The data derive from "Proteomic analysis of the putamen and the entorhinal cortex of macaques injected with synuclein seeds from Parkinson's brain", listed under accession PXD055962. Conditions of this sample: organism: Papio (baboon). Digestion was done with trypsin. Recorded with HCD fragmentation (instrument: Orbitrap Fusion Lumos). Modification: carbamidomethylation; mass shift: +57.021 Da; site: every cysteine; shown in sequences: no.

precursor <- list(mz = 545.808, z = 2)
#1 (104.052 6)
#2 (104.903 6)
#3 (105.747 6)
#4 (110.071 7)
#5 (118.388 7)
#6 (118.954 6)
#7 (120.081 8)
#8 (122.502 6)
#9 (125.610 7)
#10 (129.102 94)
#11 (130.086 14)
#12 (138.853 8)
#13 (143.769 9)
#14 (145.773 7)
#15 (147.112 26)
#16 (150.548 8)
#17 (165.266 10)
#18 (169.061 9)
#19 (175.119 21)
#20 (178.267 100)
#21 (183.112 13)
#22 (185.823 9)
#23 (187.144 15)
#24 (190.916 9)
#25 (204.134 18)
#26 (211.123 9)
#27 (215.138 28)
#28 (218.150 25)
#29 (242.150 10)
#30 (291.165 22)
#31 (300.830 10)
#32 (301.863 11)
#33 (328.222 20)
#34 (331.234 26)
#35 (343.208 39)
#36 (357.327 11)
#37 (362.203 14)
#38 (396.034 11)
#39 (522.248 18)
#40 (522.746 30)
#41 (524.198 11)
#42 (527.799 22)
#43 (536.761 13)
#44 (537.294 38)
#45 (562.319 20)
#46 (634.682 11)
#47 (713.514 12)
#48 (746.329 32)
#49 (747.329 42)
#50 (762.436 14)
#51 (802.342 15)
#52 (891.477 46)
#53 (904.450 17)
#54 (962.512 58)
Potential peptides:
1) KAESISLASGK [0.99]
Modified residues: none
Cleavages seen: 8 of 10
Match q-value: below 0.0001
Observed mass: 1089.601 Da
Residues the ladder does not order: S4-I5, S6-L7
Explained peaks:
  129.102 y1-H2O
  130.086 y1-NH3
  147.112 y1
  183.112 b2-NH3
  204.134 y2
  291.165 y3
  362.203 y4
  537.294 prec-NH3^2
  562.319 y6
  762.436 y8
  891.477 y9
  962.512 y10